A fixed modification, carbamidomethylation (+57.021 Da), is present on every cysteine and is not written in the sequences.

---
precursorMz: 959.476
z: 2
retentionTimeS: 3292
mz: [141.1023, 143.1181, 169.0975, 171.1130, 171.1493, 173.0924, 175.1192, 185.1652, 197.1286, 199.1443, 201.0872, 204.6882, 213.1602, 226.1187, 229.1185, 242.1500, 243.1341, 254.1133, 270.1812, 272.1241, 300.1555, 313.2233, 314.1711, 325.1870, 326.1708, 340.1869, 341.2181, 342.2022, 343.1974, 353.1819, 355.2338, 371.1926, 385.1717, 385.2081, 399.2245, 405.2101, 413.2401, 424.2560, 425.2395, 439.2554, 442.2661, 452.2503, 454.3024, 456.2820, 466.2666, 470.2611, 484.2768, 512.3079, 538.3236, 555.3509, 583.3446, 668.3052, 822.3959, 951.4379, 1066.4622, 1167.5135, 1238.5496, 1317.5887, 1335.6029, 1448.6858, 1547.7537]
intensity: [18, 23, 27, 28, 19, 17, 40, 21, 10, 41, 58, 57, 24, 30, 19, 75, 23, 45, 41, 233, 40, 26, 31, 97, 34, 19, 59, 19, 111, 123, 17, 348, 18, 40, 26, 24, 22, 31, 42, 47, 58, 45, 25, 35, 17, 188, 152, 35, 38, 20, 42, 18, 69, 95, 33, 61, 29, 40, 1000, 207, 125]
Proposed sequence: EAAVVLPATDEGSSSVTER - 0.99
Formula: C79H132N22O33
Monoisotopic mass: 1916.9327 Da
Matched intensity: 79%
Bond coverage: 12 of 18
Observed mass: 1916.937 Da
Order taken from the database: E1-A2, G12-V16, T17-E18
Peak assignments: internal PA-CO (141.1023), internal AV-CO (143.1181), internal PA (169.0975), internal AV (171.1130), internal VV-CO (171.1493), a2 (173.0924), y1 (175.1192), internal VL-CO (185.1652), internal VV (199.1443), b2 (201.0872), internal VL (213.1602), internal AAV (242.1500), b3-H2O (254.1133), internal AVV (270.1812), b3 (272.1241), internal AAVV (341.2181), a4 (343.1974), b4-H2O (353.1819), b4 (371.1926), internal PATD (385.1717), y3 (405.2101), a5 (442.2661), b5-H2O (452.2503), b5 (470.2611), a6 (555.3509), b6 (583.3446), y13++ (668.3052), y8 (822.3959), y9 (951.4379), y10 (1066.4622), y11 (1167.5135), y12 (1238.5496), y13-H2O (1317.5887), y13 (1335.6029), y14 (1448.6858), y15 (1547.7537)

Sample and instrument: Proteins were digested with trypsin. MS instrument: Q Exactive.